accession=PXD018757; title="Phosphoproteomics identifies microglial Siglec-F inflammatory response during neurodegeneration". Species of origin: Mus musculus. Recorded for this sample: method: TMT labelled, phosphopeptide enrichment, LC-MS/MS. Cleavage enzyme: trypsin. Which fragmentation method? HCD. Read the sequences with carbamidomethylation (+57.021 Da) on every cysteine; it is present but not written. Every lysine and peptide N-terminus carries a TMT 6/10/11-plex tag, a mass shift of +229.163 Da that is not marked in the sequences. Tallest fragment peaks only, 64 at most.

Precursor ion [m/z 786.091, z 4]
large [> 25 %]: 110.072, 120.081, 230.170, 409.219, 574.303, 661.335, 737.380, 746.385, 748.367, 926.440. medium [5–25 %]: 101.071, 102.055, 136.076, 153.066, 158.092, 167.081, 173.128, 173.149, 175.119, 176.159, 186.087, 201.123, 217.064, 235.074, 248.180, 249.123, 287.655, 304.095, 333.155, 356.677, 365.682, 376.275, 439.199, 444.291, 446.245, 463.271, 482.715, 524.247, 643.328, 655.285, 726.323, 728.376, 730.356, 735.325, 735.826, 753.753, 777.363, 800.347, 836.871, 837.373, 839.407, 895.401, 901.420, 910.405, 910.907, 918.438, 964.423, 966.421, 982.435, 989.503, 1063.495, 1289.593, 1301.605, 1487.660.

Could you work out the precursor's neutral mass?
3140.335 Da, calculated as (m/z − 1.00728) × 4.

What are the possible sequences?
1. SEQSSM[Oxidation]SIEFGQES[Phospho]PEHSLAMDFSR [99%]

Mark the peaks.
175.119 → y1
409.219 → y3
524.247 → y4
655.285 → y5
726.323 → y6
839.407 → y7
926.440 → y8
1063.495 → y9
1289.593 → y11
446.245 → b2
574.303 → b3
661.335 → b4
748.367 → b5
895.401 → b6
982.435 → b7
158.092 → y1-NH3
1487.660 → y13-H3PO4
836.871 → y15-H3PO4^2+
910.405 → y16-H3PO4^2+
643.328 → b4-H2O
730.356 → b5-H2O
918.438 → b7-CH4SO
964.423 → b7-H2O
173.128 → SI-CO internal
186.087 → GQ internal
201.123 → SI internal
217.064 → SM[Oxidation]-H2O internal
235.074 → SM[Oxidation] internal
333.155 → FGQ internal
101.071 → Imm-Q
102.055 → Imm-E
110.072 → Imm-H
120.081 → Imm-F
230.170 → cleaved tag
837.373 → y15-H3PO4^2+ M+1

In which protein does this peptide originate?
Microtubule-associated protein 1B (Map1b, P14873), residues 1636 to 1660.

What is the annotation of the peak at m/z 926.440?
m/z 926.440 corresponds to y8, i.e. the last 8 residues (SLAMDFSR), charge 1+.

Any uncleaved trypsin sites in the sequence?
Count: 0.